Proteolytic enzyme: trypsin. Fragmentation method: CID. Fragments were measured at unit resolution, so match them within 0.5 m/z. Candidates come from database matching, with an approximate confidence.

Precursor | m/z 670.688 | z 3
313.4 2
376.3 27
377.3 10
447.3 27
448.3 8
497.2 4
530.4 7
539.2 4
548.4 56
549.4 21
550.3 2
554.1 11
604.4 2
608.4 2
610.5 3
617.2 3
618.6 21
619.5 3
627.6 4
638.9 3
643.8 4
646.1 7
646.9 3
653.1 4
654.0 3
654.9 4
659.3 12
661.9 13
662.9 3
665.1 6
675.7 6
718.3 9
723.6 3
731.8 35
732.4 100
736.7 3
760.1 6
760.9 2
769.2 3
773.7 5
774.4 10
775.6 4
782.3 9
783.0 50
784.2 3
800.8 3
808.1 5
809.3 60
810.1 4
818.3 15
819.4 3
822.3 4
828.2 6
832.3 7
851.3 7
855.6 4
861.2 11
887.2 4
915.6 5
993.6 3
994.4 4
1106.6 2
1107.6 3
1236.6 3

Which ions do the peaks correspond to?
- y1, 376.3
- y2, 447.3
- y3, 548.4
- b7, 993.6
- b8, 1106.6
- b8++, 554.1
- b9++, 618.6
- b11++, 731.8
- b12++, 782.3
- b13++, 818.3
- y3-H2O, 530.4
- b5-NH3, 718.3
- b13-H2O++, 809.3
- y2 M+1, 448.3
- y3 M+1, 549.4

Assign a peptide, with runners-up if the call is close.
{"[+229.1629]-GSTMEEELENITAK[+229.1629]": 0.99}

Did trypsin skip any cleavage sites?
None were missed.